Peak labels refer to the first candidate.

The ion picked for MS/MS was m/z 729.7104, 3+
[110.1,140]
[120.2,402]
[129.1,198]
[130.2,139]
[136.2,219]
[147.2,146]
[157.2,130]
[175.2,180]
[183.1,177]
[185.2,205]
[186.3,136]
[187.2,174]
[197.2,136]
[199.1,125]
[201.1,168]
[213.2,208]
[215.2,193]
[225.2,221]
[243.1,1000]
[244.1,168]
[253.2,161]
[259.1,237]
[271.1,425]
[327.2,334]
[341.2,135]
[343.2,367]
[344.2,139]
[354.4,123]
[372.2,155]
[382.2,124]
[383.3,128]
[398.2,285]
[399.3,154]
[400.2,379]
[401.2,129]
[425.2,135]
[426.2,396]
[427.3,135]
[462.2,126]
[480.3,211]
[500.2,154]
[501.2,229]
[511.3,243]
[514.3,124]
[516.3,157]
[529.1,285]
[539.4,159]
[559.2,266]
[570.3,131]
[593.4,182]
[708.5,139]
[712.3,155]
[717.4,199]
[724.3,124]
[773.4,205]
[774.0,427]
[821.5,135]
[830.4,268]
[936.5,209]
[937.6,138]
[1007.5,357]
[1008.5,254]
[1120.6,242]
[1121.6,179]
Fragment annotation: 147.2 is y1 +K, 343.2 is y3 +PV, 480.3 is y4 +H, 593.4 is y5 +I, 821.5 is y7 +LD, 936.5 is y8 +D, 1007.5 is y9 +A, 1120.6 is y10 +I, 773.4 is y14^2, 830.4 is y15^2 +I, 271.1 is b2 +(+42.01)-DL, 400.2 is b3 +E, 529.1 is b4 +E, 462.2 is y4-H2O, 243.1 is a2, 110.1 is Imm-H, 401.2 is b3 isotope, 937.6 is y8 isotope, 1008.5 is y9 isotope, 1121.6 is y10 isotope
Call: (+42.01)-DLEEIPDNVIADLDIHPVK (0.75)

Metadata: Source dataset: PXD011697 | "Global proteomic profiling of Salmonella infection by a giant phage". The sample was prepared from Salmonella phage SPN3US. Sample details: material: cells; medium: M9CA medium with glucose. The protein sample was treated with trypsin for digestion. MS used: Orbitrap Fusion Lumos. Fragment m/z values are accurate only to about 0.5.